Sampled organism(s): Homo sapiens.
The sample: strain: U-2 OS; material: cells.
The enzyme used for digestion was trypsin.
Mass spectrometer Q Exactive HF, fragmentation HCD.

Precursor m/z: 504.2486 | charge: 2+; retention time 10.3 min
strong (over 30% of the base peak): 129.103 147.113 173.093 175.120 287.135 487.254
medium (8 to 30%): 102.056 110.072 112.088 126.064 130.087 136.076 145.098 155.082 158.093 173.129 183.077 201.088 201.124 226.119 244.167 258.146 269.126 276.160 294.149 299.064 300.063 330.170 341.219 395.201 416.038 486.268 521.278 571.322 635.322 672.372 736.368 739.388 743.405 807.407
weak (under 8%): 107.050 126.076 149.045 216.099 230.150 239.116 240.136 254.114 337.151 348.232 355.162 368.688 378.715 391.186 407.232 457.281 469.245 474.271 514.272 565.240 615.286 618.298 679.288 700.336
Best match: EAATNNLM(+15.99)K
Estimated probability: 0.99
Runners-up: none
Theoretical neutral mass: 1006.4753 Da
Mass error: +7.2 ppm
Explained intensity: 46%
Source protein: Serine/threonine-protein phosphatase 2A 65 kDa regulatory subunit A beta isoform (PPP2R1B, P30154)
Neutral mass: 1006.483 Da
Order not fixed by the main ion series: E1-A2
What each peak is: {"102.056": "a1", "129.103": "y1-H2O", "130.087": "y1-NH3", "147.113": "y1", "173.093": "a2", "183.077": "b2-H2O", "201.088": "b2", "230.150": "y2-CH4SO", "254.114": "b3-H2O", "269.126": "internal ATN-H2O", "287.135": "internal ATN", "294.149": "y2", "355.162": "b4-H2O", "368.688": "y6(2+)", "395.201": "y7-H2O(2+)", "407.232": "y3", "457.281": "y4-CH4SO", "521.278": "y4", "571.322": "y5-CH4SO", "618.298": "y5-NH3", "635.322": "y5", "672.372": "y6-CH4SO", "736.368": "y6", "743.405": "y7-CH4SO", "807.407": "y7"}